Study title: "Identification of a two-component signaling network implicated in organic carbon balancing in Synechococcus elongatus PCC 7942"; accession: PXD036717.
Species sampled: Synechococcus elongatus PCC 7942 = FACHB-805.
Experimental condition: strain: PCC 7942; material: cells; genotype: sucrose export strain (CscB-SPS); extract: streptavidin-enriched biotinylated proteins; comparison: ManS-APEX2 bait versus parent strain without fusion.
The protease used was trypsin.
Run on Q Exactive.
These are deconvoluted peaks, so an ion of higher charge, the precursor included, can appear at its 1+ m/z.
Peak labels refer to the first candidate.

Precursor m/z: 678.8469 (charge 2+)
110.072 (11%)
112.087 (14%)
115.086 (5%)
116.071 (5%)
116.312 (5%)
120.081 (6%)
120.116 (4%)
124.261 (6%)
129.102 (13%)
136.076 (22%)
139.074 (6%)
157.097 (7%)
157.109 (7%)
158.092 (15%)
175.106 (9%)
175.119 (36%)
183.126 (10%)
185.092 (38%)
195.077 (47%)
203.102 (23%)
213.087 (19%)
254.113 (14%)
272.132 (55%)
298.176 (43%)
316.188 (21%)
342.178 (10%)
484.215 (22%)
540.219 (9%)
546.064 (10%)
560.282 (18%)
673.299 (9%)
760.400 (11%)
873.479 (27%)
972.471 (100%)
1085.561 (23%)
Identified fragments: y1 at 175.12, y5 at 560.28, y7 at 760.40, y8 at 873.48, y10 at 1085.56, b2 at 272.13, b4 at 484.22, y1-H2O at 157.11, y1-NH3 at 158.09, y3-NH3 at 342.18, Imm-R-NH3 at 112.09
Peptide call: RDPDLLSNSPSR - 90%
Modified residues: none
Calculated monoisotopic mass: 1355.6793 Da
Error: -0.1 ppm
Share of listed intensity explained: 35%
Bond coverage: 5 of 11